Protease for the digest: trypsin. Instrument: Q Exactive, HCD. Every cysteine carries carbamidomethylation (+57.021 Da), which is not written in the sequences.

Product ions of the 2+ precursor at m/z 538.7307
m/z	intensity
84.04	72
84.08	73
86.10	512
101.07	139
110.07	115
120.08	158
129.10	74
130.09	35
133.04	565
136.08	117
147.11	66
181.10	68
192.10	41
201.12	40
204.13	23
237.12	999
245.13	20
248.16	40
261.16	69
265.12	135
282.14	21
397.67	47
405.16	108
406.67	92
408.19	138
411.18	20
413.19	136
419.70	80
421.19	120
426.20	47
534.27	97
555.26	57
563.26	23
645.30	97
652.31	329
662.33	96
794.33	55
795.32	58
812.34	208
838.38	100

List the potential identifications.
  TYCPFCTK - firm

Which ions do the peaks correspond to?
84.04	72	?
84.08	73	immonium K-NH3
86.10	512	?
101.07	139	?
110.07	115	?
120.08	158	immonium F
129.10	74	y1-H2O
130.09	35	y1-NH3
133.04	565	immonium C(cam)
136.08	117	immonium Y
147.11	66	y1
181.10	68	?
192.10	41	?
201.12	40	?
204.13	23	?
237.12	999	a2
245.13	20	int. PF
248.16	40	y2
261.16	69	?
265.12	135	b2
282.14	21	?
397.67	47	y6-H2O++
405.16	108	int. CPF
406.67	92	y6++
408.19	138	y3
411.18	20	?
413.19	136	?
419.70	80	?
421.19	120	?
426.20	47	?
534.27	97	?
555.26	57	y4
563.26	23	?
645.30	97	?
652.31	329	y5
662.33	96	?
794.33	55	y6-H2O
795.32	58	y6-NH3
812.34	208	y6
838.38	100	?

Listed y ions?
y1, y2, y3, y4, y5 and y6.

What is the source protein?
Glutaredoxin-2, mitochondrial (NEMVEDRAFT_v1g227249, A7SJ69), residues 26 to 33.

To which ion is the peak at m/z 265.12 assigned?
The ion b2 accounts for m/z 265.12: the first 2 residues (TY), charge 1+.

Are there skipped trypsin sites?
There are none.